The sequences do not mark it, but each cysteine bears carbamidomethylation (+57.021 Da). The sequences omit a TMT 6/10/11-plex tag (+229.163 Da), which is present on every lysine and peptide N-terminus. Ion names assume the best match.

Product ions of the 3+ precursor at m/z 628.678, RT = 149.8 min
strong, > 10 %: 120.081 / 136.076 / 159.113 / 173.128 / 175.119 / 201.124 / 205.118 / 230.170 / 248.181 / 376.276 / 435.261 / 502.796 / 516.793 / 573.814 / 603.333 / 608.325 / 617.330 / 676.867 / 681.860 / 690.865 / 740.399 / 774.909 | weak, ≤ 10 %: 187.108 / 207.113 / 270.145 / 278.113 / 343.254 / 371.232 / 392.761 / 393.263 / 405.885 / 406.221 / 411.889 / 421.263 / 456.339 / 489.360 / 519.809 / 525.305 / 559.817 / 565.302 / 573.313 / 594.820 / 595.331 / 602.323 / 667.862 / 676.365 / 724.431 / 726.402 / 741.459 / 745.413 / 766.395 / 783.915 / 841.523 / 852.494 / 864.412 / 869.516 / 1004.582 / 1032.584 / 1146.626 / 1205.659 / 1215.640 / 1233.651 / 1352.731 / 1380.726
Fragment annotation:
y2 +SV: 205.118
b4: 741.459
b4++: 371.232
b5 +Q: 869.516
b5++: 435.261
b6 +Y: 1032.584
b6++: 516.793
b7 +N: 1146.626
b7++: 573.814
b8 +S: 1233.651
b8++: 617.330
b9 +F: 1380.726
b9++: 690.865
b10++ +V: 740.399
b11++ +S: 783.915
y2-H2O: 187.108
b4-NH3: 724.431
b5-NH3: 852.494
b7-NH3++: 565.302
b8-H2O: 1215.640
b8-H2O++: 608.325
b9-H2O++: 681.860
b11-H2O++: 774.909
a5: 841.523
a6: 1004.582
a8: 1205.659
a9: 1352.731
int(SL-CO): 173.128
int(SL): 201.124
int(YN): 278.113
imm. F: 120.081
imm. Y: 136.076
intact tag: 230.170
Potential peptides:
* RNIQQYNSFVSLSV (secure)
Share of listed intensity explained: 67%
Cleavages seen: 9 of 13
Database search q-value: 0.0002
Protein: cAMP-dependent protein kinase type I-alpha regulatory subunit (PRKAR1A, P10644)
Taxon: Homo sapiens
Neutral mass: 1883.012 Da
Order not shown by the fragments: R1-Q4, S13-V14

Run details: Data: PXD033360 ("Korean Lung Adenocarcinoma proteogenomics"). The sample comes from Homo sapiens. Recorded for this sample: material: lung tissue; clinical group: never-smoker lung adenocarcinoma without EGFR or ALK alteration; extract: tryptic peptides, high-pH reversed-phase fraction, global proteome; fraction: 3. Digestion of the proteins employed trypsin. The fragmentation method was HCD, and the measurements were made on Q Exactive.